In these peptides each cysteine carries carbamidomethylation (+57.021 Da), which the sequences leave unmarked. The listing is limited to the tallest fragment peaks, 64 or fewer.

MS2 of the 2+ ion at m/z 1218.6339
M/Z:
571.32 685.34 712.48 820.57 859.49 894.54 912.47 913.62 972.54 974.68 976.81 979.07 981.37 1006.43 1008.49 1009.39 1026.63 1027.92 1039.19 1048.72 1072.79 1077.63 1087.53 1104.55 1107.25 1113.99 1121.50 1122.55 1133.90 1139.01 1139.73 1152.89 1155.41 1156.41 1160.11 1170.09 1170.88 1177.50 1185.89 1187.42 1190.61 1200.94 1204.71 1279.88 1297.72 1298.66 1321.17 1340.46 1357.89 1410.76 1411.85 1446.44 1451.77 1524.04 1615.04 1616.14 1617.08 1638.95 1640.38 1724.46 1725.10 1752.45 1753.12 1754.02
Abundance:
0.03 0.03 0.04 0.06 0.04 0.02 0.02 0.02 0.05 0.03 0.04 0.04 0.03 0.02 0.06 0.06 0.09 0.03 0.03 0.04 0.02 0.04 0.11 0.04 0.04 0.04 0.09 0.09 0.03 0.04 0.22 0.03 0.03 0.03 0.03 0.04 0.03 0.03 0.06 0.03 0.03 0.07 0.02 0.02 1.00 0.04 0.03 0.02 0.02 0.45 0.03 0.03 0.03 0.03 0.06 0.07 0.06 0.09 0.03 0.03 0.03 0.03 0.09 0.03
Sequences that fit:
  DILNDINDILPLDLFSTETFK: confident
PTMs: none | Chemical formula: C111H174N24O37 | Theoretical neutral mass: 2435.2472 Da | Bond coverage: 10 of 20 | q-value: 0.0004 | Protein: Toxin YqcG (yqcG, P45942) | Protein positions: 124-144 | Species: Bacillus subtilis | Measured neutral mass: 2435.253 Da | Order taken from the database: D1-D5, P11-L12, S16-K21
Assigned peaks:
571.32 b5+
712.48 y6+
859.49 y7+
972.54 y8+
1008.49 b9-H2O+
1026.63 b9+
1087.53 y9+
1121.50 b10-H2O+
1139.73 b10+
1279.88 y11-H2O+
1297.72 y11+
1298.66 y11+ iso1
1410.76 y12+
1411.85 y12+ iso1
1524.04 y13+
1638.95 y14+
1725.10 b15+
1753.12 y15+
1754.02 y15+ iso1

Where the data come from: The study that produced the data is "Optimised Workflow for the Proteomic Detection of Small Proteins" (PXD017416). The biological source of the sample is Bacillus subtilis subsp. subtilis str. 168. The sample: strain: 168 trp+; material: cells (intracellular proteins); extract: Lys-C digest; method: LTQ Orbitrap Elite, CID. Tandem mass spectra were obtained by CID. Low-resolution MS/MS; allow 0.5 m/z on fragment masses.